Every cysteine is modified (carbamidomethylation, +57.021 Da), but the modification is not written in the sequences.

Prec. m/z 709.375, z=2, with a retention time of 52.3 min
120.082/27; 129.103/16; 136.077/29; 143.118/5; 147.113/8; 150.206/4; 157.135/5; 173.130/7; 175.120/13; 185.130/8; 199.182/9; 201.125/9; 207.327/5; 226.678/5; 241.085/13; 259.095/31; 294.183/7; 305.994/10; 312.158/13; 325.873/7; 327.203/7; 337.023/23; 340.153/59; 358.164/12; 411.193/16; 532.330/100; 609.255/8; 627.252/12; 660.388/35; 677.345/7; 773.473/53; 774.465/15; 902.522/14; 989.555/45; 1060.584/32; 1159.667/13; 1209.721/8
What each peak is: 175.120 = y1, 532.330 = y4, 660.388 = y5, 773.473 = y6, 902.522 = y7, 989.555 = y8, 1060.584 = y9, 1159.667 = y10, 259.095 = b2, 358.164 = b3, 241.085 = b2-H2O, 340.153 = b3-H2O, 411.193 = b4-H2O, 120.082 = imm(F)
Best match: EEVASEIQPFLR, 0.99
Mods: none
Molecular formula: C63H100N16O21
Theoretical neutral mass: 1416.7249 Da
Measured neutral mass: 1416.735 Da
Order not shown by the fragments: P9-L11

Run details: Species: Homo sapiens. Frag. method: HCD.